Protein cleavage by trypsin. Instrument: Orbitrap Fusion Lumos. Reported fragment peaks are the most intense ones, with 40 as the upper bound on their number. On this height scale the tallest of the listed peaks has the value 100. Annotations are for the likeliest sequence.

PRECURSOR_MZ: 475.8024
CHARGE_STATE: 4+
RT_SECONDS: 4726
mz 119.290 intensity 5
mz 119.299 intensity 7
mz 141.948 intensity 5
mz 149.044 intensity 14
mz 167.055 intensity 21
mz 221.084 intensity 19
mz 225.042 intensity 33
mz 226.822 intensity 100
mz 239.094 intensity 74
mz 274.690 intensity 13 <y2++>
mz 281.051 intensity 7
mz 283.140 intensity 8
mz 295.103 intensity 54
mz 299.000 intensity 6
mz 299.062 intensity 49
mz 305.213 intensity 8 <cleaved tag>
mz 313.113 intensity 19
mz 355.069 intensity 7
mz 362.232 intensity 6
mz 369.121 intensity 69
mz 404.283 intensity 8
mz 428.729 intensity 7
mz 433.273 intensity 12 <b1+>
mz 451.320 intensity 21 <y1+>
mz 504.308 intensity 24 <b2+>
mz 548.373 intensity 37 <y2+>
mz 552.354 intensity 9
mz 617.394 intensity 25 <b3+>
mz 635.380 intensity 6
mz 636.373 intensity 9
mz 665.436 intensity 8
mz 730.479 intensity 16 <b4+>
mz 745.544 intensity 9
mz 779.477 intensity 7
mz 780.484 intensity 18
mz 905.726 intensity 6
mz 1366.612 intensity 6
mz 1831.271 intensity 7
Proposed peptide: [TMTpro]-QALILNLPGQPK[TMTpro]
P(correct): 99%
Error: +0.1 ppm
Bond coverage: 6 of 11
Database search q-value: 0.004
Observed mass: 1899.180 Da